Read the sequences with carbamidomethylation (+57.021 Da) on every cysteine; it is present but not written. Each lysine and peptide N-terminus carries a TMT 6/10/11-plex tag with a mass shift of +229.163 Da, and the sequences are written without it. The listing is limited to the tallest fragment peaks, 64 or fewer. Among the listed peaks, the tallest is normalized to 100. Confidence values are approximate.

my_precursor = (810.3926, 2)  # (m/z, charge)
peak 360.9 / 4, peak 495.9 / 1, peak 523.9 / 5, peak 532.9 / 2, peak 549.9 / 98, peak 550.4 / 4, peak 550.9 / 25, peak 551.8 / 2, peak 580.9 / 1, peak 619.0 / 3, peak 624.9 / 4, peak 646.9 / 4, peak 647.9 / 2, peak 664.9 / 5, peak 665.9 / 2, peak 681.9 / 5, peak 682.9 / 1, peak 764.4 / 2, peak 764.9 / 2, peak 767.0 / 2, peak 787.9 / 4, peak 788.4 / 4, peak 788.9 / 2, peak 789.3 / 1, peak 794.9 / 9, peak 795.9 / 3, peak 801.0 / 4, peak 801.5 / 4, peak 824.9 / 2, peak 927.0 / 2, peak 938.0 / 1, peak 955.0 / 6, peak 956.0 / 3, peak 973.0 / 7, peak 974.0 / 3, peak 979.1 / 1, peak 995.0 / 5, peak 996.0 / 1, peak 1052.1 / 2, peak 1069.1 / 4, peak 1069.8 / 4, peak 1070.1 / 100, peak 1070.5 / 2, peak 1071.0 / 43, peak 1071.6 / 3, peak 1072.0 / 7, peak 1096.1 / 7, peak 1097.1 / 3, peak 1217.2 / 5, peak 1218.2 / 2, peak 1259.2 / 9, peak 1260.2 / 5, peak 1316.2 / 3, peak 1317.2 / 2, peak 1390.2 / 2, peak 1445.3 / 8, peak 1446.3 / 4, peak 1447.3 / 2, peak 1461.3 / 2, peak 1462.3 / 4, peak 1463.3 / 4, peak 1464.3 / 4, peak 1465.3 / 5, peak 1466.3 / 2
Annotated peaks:
549.9: y4
664.9: y5 +N(deam)
824.9: y6 +C
995.0: y8 +GL
1096.1: y9 +T
1259.2: y10 +Y
360.9: b1 +M
523.9: b2 +Y
624.9: b3 +T
681.9: b4 +G
794.9: b5 +L
955.0: b6 +C
1070.1: b7 +N(deam)
1217.2: b8 +F
1316.2: b9 +V
1445.3: b10 +E
532.9: y4-NH3
646.9: y5-H2O
1052.1: b7-H2O
495.9: a2
665.9: y5 isotope
682.9: b4 isotope
795.9: b5 isotope
956.0: b6 isotope
996.0: y8 isotope
1097.1: y9 isotope
1218.2: b8 isotope
1260.2: y10 isotope
1317.2: b9 isotope
1446.3: b10 isotope
Potential peptides:
- MYTGLCN(deam)FVER (98%)
PTMs: deamidation on N7
Formula: C68[13C]4H111N16[15N]O21S2
Theoretical neutral mass: 1618.7686 Da
Intensity explained: 65%
Species: Homo sapiens
Measured neutral mass: 1618.771 Da

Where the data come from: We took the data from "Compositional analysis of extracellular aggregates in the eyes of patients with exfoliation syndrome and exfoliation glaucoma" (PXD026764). Organism of origin: Homo sapiens. Sample details: material: lens capsule; fraction: 23% acetonitrile elution step. Peptides were generated by digestion with trypsin. Spectra were acquired by CID fragmentation; the instrument was Orbitrap Fusion. MS2 resolution: low (0.5 m/z tolerance).